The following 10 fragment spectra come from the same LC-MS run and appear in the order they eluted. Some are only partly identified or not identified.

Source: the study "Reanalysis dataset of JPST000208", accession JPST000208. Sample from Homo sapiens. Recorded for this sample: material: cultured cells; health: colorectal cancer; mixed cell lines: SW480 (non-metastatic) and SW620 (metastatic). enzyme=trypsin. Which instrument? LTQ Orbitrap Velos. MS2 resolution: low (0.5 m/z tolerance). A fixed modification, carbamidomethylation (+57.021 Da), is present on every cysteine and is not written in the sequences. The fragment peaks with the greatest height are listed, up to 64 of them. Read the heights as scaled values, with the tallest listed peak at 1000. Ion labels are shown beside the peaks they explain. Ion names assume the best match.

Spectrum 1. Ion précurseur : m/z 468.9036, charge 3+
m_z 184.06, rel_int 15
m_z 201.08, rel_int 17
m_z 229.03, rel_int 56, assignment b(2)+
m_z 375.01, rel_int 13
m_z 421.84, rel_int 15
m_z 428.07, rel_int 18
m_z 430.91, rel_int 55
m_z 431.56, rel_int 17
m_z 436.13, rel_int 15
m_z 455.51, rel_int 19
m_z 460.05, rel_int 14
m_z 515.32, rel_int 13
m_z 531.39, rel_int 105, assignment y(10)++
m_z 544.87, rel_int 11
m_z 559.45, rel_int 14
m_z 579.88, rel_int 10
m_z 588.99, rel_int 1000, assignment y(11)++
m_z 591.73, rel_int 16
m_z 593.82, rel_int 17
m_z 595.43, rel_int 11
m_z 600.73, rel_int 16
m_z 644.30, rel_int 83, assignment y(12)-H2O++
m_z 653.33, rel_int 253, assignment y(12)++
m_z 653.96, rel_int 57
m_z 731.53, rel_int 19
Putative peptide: VEDSNPQKTSATK (fairly high)
Modifications: none
Elemental formula: C57H97N17O24
Share of listed intensity explained: 80%
Backbone bonds with an ion: 3 of 12
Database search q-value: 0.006
Taxon: Homo sapiens
Observed mass: 1403.689 Da

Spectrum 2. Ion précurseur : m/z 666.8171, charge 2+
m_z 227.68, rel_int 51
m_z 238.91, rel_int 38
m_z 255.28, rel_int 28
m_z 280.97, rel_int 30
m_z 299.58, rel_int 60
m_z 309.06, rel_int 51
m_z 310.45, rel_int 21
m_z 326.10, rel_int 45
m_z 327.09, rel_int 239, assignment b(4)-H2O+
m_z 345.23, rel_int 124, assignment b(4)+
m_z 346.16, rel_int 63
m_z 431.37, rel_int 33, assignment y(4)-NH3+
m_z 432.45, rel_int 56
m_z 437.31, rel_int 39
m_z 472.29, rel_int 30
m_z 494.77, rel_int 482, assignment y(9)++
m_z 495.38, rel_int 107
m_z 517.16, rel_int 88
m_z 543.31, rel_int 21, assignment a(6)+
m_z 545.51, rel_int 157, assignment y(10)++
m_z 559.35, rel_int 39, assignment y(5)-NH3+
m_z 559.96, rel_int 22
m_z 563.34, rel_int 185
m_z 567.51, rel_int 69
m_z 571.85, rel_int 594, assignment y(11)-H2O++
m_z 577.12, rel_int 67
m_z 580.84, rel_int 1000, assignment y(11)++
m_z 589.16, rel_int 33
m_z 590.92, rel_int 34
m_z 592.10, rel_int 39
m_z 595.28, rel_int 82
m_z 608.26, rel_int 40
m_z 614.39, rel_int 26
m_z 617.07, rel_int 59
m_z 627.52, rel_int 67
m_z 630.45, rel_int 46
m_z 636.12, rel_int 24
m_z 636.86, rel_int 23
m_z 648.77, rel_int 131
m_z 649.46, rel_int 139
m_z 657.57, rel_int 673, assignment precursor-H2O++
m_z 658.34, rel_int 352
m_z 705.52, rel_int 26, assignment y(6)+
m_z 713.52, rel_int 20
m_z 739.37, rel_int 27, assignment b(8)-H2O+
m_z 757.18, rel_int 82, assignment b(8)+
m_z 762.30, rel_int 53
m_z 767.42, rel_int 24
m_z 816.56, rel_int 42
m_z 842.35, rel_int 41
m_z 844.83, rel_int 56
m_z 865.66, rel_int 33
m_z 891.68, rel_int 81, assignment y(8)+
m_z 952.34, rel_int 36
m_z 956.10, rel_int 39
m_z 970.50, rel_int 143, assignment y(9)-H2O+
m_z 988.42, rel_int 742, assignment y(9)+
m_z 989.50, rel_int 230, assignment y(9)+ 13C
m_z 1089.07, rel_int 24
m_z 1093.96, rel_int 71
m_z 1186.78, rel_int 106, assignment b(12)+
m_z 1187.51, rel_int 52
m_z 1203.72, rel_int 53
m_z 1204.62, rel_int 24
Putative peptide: GDATPEGEKATEK (high)
Modifications: none
Elemental formula: C54H89N15O24
Share of listed intensity explained: 64%
Backbone bonds with an ion: 7 of 12
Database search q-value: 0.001
Taxon: Homo sapiens
Observed mass: 1331.620 Da

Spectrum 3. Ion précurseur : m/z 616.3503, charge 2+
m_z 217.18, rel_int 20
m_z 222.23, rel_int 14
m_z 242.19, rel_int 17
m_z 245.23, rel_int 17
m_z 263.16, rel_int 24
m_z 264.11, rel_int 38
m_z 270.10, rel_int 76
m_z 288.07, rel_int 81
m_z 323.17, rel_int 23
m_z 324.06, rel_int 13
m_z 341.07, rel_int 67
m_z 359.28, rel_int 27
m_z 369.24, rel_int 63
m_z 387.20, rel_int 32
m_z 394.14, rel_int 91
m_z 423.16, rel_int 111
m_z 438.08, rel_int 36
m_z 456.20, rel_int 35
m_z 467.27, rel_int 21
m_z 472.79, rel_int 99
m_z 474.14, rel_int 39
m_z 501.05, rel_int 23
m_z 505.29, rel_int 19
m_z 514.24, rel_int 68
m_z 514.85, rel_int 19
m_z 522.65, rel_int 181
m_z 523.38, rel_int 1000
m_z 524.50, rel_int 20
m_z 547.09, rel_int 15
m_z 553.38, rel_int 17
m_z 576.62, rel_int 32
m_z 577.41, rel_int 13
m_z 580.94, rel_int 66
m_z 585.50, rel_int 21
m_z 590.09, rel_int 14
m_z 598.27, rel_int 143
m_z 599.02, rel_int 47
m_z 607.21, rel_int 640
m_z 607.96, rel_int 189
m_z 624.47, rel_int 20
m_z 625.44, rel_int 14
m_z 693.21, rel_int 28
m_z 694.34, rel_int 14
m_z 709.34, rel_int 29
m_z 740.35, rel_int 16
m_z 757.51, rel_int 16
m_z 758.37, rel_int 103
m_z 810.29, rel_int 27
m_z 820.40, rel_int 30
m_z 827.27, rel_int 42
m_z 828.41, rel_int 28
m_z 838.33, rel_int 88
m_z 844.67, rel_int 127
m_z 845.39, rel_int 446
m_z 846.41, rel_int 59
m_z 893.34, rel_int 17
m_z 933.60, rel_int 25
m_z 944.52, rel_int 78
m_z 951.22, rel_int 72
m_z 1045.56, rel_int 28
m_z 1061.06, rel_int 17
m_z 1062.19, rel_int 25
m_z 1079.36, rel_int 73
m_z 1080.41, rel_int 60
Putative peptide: unknown
Observed mass: 1230.686 Da

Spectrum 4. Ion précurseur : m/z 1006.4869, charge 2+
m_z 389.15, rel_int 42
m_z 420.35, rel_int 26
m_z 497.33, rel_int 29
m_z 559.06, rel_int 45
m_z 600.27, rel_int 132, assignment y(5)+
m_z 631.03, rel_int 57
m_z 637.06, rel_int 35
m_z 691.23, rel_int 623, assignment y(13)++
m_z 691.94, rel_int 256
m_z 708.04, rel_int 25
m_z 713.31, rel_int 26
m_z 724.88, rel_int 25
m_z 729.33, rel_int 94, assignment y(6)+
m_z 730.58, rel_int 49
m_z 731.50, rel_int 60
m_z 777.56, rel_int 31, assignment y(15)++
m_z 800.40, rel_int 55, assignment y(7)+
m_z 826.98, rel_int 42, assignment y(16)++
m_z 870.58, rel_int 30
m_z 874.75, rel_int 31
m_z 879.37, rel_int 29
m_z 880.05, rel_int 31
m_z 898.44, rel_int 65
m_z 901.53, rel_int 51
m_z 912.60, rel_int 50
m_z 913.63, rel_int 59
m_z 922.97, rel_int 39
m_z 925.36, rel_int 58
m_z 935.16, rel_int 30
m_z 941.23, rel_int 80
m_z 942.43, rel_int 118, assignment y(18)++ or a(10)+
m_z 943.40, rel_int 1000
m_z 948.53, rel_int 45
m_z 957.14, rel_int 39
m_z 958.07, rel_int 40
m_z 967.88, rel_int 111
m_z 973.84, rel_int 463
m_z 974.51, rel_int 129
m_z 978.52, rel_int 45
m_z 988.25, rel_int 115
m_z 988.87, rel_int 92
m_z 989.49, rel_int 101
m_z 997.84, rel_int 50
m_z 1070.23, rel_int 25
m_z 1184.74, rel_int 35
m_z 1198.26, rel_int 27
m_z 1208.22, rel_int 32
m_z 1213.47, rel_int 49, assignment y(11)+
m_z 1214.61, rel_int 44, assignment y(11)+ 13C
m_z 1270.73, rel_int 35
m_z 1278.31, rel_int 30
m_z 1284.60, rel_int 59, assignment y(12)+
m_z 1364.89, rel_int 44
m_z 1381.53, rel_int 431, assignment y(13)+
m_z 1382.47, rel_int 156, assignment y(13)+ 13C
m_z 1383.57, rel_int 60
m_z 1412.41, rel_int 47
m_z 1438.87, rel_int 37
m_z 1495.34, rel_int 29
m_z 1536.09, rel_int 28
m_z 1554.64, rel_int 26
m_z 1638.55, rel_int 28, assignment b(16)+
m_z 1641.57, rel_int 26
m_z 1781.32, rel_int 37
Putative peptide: ETEVGDPAGNELAEPEAKR (high)
Modifications: none
Elemental formula: C83H134N24O34
Share of listed intensity explained: 32%
Backbone bonds with an ion: 9 of 18
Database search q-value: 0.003
Taxon: Homo sapiens
Observed mass: 2010.959 Da

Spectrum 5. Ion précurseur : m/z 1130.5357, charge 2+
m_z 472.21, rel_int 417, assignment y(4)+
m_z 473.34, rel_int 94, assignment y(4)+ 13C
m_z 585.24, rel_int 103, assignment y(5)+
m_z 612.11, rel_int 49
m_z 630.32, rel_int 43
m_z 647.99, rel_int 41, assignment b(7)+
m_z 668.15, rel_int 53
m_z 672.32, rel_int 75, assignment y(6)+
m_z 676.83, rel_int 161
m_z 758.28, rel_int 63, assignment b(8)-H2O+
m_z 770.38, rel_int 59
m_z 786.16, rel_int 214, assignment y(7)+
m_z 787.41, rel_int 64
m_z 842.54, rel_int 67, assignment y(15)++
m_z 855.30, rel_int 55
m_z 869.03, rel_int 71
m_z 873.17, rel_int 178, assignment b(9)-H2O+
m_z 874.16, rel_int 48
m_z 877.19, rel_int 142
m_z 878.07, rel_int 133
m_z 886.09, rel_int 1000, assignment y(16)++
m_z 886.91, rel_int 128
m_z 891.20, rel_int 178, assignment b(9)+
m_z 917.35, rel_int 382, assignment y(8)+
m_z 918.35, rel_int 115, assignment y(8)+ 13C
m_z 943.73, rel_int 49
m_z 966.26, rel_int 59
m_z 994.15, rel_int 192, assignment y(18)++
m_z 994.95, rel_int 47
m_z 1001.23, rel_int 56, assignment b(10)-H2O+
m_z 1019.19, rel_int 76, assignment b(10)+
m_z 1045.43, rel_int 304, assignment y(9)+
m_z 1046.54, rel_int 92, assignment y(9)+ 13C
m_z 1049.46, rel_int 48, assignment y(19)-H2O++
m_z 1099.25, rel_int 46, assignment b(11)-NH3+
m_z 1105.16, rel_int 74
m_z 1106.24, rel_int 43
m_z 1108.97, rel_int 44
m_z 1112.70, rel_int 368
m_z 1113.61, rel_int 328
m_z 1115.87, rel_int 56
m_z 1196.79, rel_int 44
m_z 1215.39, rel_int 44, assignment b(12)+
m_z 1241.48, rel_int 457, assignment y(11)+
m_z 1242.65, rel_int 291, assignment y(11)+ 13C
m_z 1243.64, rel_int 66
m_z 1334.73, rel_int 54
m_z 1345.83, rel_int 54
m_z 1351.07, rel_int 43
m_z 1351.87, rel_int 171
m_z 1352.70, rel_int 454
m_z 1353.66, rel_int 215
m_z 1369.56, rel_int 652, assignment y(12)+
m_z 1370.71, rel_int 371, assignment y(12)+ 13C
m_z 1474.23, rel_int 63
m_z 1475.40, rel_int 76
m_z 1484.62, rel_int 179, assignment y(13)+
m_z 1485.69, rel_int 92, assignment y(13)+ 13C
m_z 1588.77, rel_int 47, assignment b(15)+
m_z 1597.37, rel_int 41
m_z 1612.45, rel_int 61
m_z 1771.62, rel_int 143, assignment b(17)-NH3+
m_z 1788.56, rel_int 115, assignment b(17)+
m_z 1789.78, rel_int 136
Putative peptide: GSETDSAQDQPVKMNSLPAER (high)
Modifications: none
Elemental formula: C91H150N28O37S
Share of listed intensity explained: 63%
Backbone bonds with an ion: 13 of 20
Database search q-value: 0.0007
Taxon: Homo sapiens
Observed mass: 2259.057 Da

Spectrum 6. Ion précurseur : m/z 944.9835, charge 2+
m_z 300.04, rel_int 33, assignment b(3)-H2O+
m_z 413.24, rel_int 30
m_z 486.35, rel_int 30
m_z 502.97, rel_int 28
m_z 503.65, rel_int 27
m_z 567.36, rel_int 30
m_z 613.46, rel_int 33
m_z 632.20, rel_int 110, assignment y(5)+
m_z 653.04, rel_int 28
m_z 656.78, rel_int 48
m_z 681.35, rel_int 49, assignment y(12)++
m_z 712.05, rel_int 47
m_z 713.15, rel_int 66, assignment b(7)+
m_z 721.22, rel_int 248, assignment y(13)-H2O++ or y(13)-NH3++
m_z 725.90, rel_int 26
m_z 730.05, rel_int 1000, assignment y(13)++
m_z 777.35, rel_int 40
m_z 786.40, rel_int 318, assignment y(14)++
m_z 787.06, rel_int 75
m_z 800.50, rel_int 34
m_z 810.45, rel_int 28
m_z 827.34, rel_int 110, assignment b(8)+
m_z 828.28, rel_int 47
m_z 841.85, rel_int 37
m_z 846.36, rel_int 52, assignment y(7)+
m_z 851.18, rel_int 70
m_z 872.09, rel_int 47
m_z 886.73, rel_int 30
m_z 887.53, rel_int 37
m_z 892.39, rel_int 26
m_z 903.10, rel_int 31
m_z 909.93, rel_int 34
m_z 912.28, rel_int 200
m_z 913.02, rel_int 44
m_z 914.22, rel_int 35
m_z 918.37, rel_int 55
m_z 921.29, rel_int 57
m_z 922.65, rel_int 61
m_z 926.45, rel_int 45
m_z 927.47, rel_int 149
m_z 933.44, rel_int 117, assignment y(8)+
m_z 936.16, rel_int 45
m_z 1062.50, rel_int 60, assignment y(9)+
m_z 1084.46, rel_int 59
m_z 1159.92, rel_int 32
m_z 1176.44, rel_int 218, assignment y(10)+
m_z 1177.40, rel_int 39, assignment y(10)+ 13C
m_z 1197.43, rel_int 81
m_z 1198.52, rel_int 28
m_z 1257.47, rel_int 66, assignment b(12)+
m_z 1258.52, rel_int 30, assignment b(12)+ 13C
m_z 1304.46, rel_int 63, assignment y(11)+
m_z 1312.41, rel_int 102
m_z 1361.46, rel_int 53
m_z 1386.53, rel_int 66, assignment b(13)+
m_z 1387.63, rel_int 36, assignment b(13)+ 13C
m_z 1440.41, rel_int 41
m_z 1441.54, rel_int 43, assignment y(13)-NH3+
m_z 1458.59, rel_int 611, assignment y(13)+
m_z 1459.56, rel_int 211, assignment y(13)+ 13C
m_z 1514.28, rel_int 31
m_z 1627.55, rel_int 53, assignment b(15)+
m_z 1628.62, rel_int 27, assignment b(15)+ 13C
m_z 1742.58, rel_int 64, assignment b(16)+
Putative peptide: STELPGKNESTIEQIDK (high)
Modifications: none
Elemental formula: C79H133N21O32
Share of listed intensity explained: 65%
Backbone bonds with an ion: 12 of 16
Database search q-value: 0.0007
Taxon: Homo sapiens
Observed mass: 1887.952 Da

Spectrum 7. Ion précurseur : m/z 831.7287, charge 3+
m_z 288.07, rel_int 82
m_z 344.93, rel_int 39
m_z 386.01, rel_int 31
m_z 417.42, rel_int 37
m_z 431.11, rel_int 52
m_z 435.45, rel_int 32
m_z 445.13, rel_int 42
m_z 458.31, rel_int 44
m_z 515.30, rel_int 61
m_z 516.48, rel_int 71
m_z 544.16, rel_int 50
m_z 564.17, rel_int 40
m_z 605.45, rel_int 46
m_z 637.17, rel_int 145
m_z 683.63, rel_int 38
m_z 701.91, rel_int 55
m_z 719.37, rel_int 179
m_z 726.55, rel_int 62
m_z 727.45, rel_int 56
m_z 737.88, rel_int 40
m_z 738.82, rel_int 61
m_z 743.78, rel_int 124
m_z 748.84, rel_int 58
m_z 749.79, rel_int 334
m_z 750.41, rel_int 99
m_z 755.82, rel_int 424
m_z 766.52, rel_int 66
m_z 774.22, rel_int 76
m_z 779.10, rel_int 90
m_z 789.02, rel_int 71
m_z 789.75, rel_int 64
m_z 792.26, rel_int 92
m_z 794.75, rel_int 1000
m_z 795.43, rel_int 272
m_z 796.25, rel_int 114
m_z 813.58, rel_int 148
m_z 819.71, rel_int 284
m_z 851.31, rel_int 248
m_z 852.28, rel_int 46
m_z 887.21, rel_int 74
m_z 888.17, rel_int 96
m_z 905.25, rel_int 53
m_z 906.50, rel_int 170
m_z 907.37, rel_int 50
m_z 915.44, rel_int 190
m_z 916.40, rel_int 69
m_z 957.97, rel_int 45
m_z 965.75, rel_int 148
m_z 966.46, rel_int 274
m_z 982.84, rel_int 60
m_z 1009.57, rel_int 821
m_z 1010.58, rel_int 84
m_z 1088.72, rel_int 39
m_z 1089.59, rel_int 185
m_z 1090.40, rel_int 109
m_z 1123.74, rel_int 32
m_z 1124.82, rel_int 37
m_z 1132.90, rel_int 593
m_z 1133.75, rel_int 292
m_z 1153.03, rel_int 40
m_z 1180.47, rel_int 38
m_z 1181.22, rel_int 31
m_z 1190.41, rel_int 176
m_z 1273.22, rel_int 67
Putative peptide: no peptide assigned
Observed mass: 2492.164 Da

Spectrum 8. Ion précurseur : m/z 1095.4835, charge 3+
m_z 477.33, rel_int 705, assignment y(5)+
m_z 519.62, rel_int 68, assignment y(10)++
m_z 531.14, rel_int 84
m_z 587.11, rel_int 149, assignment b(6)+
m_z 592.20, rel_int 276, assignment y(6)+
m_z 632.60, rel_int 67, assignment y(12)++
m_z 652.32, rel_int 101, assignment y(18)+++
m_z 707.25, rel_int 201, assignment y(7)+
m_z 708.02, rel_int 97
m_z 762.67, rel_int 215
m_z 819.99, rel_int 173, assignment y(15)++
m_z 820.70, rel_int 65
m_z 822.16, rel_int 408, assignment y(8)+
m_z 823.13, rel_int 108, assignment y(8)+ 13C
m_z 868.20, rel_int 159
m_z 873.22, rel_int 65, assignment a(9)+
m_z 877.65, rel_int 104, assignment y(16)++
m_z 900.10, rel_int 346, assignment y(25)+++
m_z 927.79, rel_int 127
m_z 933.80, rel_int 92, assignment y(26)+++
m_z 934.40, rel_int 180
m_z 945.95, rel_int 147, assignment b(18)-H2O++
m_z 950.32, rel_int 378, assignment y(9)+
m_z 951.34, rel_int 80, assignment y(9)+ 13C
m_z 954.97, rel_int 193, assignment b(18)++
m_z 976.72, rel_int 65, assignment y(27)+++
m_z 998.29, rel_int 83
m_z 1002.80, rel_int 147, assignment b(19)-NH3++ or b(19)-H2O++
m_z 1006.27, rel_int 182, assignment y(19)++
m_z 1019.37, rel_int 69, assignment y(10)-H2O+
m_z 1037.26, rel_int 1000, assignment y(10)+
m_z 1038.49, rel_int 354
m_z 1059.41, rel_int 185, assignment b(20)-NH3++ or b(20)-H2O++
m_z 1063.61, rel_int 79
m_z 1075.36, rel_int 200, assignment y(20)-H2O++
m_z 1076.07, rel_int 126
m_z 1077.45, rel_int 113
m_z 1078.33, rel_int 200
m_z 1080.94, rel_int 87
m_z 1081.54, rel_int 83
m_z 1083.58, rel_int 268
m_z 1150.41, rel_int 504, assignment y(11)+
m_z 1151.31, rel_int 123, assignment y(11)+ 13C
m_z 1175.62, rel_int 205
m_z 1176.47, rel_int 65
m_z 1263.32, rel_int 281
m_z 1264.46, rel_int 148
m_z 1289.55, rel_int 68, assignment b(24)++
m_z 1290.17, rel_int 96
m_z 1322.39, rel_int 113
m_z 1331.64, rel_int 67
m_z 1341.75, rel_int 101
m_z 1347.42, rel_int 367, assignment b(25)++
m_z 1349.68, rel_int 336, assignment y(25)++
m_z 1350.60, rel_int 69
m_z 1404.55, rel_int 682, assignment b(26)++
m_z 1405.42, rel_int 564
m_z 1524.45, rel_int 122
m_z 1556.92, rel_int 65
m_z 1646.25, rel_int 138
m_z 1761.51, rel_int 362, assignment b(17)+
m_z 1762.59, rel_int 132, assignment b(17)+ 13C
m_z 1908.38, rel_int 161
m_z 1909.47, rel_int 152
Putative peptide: [Gln->pyro-Glu]-QASSETPGCTDRGNSDDFILISKDDDGSSAR (high)
Modifications: cyclisation to pyroglutamate on the N-terminus
Elemental formula: C131H206N40O57S
Share of listed intensity explained: 63%
Backbone bonds with an ion: 17 of 30
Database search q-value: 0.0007
Taxon: Homo sapiens
Observed mass: 3283.429 Da

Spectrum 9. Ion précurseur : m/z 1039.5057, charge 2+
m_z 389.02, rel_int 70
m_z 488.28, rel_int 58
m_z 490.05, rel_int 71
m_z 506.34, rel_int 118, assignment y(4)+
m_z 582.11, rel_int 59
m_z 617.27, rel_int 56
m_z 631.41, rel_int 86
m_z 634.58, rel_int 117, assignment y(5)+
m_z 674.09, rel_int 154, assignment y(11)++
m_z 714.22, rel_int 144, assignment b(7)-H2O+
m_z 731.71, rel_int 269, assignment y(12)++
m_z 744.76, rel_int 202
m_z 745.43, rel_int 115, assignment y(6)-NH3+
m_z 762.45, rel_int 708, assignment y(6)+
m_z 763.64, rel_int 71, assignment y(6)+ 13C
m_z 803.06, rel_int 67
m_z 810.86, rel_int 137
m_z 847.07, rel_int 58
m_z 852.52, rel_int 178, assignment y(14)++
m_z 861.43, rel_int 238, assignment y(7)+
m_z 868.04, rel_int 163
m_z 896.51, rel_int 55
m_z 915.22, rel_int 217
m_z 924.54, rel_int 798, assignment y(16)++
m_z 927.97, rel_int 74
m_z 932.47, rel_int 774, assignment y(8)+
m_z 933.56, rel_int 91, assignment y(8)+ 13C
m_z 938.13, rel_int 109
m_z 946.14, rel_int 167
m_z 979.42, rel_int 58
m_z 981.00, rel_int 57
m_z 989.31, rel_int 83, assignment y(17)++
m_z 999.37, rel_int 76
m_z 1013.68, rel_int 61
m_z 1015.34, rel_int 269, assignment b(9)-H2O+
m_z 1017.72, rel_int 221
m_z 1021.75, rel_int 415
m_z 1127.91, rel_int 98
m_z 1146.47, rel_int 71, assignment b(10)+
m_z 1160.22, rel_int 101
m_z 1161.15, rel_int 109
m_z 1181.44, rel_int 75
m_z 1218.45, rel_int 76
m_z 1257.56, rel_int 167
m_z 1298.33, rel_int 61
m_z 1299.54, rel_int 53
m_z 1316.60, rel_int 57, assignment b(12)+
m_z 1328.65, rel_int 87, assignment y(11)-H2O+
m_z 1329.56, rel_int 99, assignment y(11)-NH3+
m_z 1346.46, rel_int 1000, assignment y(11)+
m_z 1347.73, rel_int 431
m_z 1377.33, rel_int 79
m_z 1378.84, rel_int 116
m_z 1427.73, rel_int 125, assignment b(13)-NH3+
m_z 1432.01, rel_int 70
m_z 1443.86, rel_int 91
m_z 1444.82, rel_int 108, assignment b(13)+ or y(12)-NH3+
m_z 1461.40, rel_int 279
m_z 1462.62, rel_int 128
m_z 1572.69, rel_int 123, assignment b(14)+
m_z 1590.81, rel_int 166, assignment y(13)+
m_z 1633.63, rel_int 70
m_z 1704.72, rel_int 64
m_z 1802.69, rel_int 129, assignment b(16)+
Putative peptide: TEGSLEDWDIAVQKTETR (high)
Modifications: none
Elemental formula: C88H140N24O34
Share of listed intensity explained: 57%
Backbone bonds with an ion: 12 of 17
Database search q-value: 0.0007
Taxon: Homo sapiens
Observed mass: 2076.997 Da

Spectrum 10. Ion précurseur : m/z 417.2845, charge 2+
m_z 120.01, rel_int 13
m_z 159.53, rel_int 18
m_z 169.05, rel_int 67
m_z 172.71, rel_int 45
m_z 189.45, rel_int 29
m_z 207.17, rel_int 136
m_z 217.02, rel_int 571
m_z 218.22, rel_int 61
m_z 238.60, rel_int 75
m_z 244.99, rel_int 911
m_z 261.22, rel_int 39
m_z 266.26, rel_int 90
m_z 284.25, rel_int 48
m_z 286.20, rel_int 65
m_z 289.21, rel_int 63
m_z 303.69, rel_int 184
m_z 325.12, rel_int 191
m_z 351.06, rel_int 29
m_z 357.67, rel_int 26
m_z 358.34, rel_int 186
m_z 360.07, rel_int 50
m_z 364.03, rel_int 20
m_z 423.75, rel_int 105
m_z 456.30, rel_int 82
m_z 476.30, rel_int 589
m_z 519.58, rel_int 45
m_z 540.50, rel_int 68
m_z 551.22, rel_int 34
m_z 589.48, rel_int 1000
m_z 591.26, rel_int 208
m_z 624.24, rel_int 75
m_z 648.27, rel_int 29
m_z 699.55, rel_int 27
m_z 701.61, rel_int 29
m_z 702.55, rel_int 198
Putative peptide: unidentified
Observed mass: 832.554 Da